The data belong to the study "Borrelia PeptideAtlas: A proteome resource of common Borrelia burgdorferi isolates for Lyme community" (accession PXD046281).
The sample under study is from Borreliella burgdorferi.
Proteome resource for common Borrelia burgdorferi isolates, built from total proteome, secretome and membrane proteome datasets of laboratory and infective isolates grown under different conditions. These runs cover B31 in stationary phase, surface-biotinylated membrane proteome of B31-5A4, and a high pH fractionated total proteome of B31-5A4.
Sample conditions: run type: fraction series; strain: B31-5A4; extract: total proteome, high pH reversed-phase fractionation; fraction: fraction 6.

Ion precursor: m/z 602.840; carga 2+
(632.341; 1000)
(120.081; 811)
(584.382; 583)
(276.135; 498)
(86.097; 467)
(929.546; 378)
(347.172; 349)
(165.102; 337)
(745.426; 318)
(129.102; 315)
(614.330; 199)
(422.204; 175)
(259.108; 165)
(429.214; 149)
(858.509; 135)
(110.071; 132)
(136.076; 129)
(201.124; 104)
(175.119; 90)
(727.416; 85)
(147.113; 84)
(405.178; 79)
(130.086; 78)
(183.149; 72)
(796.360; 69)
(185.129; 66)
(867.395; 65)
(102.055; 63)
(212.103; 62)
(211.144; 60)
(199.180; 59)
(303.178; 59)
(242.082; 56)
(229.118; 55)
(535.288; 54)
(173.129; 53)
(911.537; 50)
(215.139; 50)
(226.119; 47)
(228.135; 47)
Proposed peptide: unknown
Neutral mass: 1203.665 Da